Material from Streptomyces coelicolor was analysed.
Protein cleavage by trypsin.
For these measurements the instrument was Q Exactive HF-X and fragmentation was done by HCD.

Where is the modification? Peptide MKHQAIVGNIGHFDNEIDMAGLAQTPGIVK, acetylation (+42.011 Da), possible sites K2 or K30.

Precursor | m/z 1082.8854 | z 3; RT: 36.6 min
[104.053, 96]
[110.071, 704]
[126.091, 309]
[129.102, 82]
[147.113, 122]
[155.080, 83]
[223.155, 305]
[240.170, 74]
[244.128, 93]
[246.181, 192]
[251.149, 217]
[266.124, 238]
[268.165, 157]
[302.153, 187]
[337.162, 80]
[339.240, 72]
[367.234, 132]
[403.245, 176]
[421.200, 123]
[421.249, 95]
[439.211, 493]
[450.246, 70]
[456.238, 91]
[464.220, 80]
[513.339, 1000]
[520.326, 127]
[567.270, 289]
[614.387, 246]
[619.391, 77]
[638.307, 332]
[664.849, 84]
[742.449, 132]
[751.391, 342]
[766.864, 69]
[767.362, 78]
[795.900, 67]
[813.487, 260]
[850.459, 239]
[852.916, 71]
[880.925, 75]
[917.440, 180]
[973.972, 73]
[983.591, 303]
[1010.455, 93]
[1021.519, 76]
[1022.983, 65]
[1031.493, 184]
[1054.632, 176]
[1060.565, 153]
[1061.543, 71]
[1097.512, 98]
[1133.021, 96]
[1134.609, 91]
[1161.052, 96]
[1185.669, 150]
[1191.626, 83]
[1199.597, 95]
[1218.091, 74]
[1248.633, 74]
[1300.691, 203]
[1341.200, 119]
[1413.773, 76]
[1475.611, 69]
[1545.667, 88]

The modification sits at K2, so the peptide is MK[Acetyl]HQAIVGNIGHFDNEIDMAGLAQTPGIVK. The observation of b3 at 439.211, y5 at 513.339 and b6 at 751.391 is consistent with K2 and inconsistent with K30.

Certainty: 0.99
Matched peaks: 513.34 (y5); 110.07 (immonium H); 439.21 (b3); 751.39 (b6); 638.31 (b5); 126.09 (immonium K(ac)-NH3); 983.59 (y10); 567.27 (b4); 813.49 (y8); 614.39 (y6); 850.46 (b7); 266.12 (internal HQ); 1300.69 (y13); 246.18 (y2); 302.15 (b2); 1031.49 (b18++); 917.44 (b16++); 1054.63 (y11); 268.17 (internal PGI); 1185.67 (y12); 742.45 (y7); 367.23 (internal PGIV); 421.20 (b3-H2O); 147.11 (y1); 104.05 (immonium M); 1161.05 (b21++); 1134.61 (b10); 664.85 (b12++); 1191.63 (b11); 155.08 (internal PG); 129.10 (y1-H2O); 337.16 (internal HQA); 1021.52 (b9); 1413.77 (y14); 1248.63 (y24++); 973.97 (b17++); 852.92 (b15++); 450.25 (internal HQAI); 795.90 (b14++); 1022.98 (b18-NH3++)